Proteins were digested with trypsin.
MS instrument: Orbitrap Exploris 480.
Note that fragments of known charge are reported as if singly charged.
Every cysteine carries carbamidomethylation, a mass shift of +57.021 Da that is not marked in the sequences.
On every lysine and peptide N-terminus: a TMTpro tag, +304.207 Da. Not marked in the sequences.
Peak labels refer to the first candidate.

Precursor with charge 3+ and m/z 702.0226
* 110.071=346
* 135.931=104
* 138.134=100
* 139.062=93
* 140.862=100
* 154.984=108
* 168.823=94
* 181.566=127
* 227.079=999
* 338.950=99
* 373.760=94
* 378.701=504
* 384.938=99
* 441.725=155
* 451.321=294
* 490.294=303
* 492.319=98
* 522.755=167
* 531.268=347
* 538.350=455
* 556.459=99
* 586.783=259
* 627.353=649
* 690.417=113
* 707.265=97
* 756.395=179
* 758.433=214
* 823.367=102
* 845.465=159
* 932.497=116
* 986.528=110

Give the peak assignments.
y1 at 451.32 | y2 at 538.35 | y4 at 758.43 | y5 at 845.47 | y6 at 932.50 | b2 at 490.29 | b3 at 627.35 | b4 at 756.40 | b4^2+ at 378.70 | b8^2+ at 522.76 | b9^2+ at 586.78 | b6-H2O^2+ at 441.73 | imm. H at 110.07

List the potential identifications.
GQHESGSGQSSGYSK
Confidence in the match: confident
Alternative assignments: nothing close

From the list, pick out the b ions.
b2, b3, b4, b8 and b9.